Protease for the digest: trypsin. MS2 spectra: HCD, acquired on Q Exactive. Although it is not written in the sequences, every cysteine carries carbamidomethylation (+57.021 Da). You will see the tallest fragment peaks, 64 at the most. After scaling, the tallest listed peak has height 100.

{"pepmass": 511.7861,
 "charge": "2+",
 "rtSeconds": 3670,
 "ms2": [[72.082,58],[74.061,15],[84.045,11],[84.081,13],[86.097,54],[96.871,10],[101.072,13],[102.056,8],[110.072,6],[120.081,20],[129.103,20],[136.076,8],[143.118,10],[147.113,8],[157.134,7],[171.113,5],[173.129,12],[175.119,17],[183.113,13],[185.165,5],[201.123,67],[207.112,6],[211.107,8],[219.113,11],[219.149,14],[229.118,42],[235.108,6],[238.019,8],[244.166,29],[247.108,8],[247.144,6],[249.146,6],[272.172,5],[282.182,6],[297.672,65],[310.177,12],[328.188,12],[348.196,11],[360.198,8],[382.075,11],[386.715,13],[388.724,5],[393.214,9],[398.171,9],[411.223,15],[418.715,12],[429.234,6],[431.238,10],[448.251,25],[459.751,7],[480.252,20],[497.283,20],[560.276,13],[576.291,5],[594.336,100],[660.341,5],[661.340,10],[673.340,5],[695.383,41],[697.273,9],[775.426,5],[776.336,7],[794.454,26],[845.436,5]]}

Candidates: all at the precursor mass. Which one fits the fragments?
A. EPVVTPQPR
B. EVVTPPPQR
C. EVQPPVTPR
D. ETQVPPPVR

Chosen: B (EVVTPPPQR). A count of matched b and y ions gives 4 for A, 11 for B, 4 for C and 1 for D.

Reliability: 0.99
Ion assignments: Imm-V = 72.082; Imm-T = 74.061; Imm-E-H2O = 84.045; Imm-Q = 101.072; a1 = 102.056; y1 = 175.119; a2 = 201.123; b2-H2O = 211.107; b2 = 229.118; y4++ = 249.146; y5++ = 297.672; b3-H2O = 310.177; b3 = 328.188; y6++ = 348.196; y7-H2O++ = 388.724; int. TPPP = 393.214; b4-H2O = 411.223; b4 = 429.234; y4-NH3 = 480.252; y4 = 497.283; y5 = 594.336; y6 = 695.383; y7 = 794.454